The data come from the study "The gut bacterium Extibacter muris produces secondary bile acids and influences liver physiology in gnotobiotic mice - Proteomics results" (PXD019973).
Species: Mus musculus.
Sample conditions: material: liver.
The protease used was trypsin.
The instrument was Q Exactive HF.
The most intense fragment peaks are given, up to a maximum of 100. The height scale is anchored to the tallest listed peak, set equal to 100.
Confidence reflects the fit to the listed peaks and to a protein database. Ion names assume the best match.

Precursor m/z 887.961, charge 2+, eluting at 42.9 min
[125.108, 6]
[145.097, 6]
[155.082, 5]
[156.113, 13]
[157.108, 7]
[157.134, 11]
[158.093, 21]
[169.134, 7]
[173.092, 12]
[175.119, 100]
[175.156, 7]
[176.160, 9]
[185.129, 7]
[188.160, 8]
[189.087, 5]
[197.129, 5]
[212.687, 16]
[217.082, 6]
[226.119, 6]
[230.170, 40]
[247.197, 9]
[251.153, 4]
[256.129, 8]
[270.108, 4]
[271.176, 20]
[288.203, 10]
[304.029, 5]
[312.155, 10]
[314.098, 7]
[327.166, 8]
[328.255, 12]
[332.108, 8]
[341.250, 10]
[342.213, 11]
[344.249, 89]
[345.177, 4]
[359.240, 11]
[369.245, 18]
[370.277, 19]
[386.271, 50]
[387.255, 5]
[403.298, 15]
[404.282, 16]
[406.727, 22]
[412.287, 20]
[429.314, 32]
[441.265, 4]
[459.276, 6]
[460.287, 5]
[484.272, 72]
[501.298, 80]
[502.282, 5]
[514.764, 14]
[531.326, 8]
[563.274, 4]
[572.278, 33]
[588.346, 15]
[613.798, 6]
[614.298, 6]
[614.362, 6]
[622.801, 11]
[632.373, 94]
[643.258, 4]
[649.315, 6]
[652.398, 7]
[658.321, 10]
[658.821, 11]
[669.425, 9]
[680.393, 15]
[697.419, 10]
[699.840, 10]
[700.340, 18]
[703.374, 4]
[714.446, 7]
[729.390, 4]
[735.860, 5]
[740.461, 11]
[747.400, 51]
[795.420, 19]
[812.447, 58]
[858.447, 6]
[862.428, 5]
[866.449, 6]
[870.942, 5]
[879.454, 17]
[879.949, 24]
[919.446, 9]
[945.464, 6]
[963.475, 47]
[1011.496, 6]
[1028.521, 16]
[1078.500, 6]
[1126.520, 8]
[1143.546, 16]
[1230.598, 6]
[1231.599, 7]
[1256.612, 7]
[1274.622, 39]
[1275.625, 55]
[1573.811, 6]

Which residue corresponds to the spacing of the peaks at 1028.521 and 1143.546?
The residue matching the gap of 115.025 is aspartate (D), residue mass 115.027.

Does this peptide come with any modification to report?
Yes, it has a TMT 6/10/11-plex tag on the N-terminus.

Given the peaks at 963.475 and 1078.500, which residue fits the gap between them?
They sit 115.025 apart, and that matches aspartate (D) (residue mass 115.027).

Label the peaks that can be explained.
175.12,y1 +R
288.20,y2 +L
359.24,y3 +A
460.29,y4 +T
531.33,y5 +A
632.37,y6 +T
747.40,y7 +D
862.43,y8 +D
963.48,y9 +T
1078.50,y10 +D
1274.62,y12 +PV
386.27,b1 +(+229.16)-R
501.30,b2 +D
697.42,b4 +PV
812.45,b5 +D
1028.52,b7 +TD
514.76,b7(2+)
1143.55,b8 +D
572.28,b8(2+)
622.80,b9(2+) +T
658.32,b10(2+) +A
157.11,y1-H2O
158.09,y1-NH3
271.18,y2-NH3
342.21,y3-NH3
614.36,y6-H2O
729.39,y7-H2O
945.46,y9-H2O
1256.61,y12-H2O
484.27,b2-NH3
680.39,b4-NH3
795.42,b5-NH3
1011.50,b7-NH3
1126.52,b8-NH3
563.27,b8-H2O(2+)
613.80,b9-H2O(2+)
649.32,b10-H2O(2+)
699.84,b11-H2O(2+)
669.43,a4
879.45,parent-NH3(2+)
145.10,TA-CO internal
155.08,TA-H2O internal
157.13,AL-CO internal
169.13,PV-CO internal
173.09,TA internal
185.13,AL internal
189.09,DT-CO internal
197.13,PV internal
217.08,DT internal
312.16,DPV internal
314.10,DTD-H2O internal
332.11,DTD internal
345.18,TATA internal
643.26,PVDTDD internal
230.17,tag ion
614.30,b9-H2O(2+) M+1
658.82,b10(2+) M+1
879.95,parent-NH3(2+) M+1
1275.63,y12 M+1

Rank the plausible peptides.
1. (+229.16)-RDPVDTDDTATALR | almost certain, 99%

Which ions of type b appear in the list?
b1, b2, b4, b5, b7, b8, b9 and b10.